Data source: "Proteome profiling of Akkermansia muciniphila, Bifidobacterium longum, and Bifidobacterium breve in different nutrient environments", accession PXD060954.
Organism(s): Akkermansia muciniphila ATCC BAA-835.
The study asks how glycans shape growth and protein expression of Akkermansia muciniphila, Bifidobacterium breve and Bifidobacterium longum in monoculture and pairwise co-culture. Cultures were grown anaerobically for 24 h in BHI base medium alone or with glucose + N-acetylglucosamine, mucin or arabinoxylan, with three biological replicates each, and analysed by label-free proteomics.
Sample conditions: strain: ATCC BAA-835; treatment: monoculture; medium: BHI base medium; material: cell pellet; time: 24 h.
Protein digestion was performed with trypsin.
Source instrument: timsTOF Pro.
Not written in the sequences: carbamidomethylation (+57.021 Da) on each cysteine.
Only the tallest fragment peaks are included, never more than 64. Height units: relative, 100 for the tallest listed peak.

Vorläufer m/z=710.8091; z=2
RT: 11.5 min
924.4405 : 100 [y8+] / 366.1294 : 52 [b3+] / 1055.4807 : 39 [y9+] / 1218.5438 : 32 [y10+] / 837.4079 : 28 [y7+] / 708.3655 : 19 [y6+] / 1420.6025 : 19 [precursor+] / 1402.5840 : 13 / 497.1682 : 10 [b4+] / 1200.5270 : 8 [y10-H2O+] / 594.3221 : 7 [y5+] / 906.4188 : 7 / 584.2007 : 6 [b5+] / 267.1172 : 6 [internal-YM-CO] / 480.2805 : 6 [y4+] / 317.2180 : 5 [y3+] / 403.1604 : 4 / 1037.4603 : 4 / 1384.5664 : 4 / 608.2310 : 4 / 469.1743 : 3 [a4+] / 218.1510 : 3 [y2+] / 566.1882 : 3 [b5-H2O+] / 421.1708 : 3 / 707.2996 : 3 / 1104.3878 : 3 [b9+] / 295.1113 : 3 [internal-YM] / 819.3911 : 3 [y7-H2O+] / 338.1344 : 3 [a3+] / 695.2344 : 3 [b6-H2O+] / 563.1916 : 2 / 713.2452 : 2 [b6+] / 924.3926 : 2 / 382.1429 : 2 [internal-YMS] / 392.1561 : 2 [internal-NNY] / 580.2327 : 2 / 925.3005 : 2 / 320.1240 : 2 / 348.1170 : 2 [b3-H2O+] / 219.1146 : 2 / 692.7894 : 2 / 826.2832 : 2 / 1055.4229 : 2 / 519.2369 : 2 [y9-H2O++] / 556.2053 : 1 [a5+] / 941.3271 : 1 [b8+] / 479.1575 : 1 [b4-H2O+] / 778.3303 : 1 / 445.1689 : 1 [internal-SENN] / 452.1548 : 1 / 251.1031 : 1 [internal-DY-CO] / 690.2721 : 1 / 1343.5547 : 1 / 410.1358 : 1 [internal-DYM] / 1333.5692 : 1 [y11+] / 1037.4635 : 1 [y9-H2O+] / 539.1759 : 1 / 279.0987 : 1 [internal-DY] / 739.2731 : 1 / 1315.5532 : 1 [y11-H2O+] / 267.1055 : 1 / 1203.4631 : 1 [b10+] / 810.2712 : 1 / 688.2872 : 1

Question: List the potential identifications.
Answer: SDYMSENNYVAK [0.90]

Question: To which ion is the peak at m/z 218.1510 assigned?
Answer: m/z 218.1510 is y2+: the last 2 residues (AK), charge 1+.

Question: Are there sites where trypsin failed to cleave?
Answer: Zero.

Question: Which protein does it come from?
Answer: TonB-dependent receptor (Amuc_1684, B2UM58), residues 373 to 384.

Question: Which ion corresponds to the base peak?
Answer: m/z 924.4405 is y8+: the last 8 residues (SENNYVAK), charge 1+.